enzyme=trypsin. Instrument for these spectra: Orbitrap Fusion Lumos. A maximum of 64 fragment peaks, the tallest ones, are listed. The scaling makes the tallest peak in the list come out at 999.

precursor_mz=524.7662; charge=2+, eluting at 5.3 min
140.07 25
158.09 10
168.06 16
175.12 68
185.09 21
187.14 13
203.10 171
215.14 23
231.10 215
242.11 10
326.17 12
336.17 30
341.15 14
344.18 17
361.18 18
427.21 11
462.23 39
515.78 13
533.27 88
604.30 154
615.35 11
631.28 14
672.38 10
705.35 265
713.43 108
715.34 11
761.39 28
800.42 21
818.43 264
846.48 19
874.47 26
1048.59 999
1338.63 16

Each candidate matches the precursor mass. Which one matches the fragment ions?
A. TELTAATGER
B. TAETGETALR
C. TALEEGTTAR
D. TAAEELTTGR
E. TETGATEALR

A - TELTAATGER. For the b and y ions, the match counts are 9 for A, 1 for B, 1 for C, 1 for D and 3 for E.

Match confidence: 0.99
Peak identities: 158.09 is y1-NH3, 175.12 is y1, 187.14 is int LT-CO, 203.10 is a2, 215.14 is int LT, 231.10 is b2, 326.17 is b3-H2O, 344.18 is b3, 361.18 is y3, 427.21 is b4-H2O, 462.23 is y4, 533.27 is y5, 604.30 is y6, 705.35 is y7, 800.42 is y8-H2O, 818.43 is y8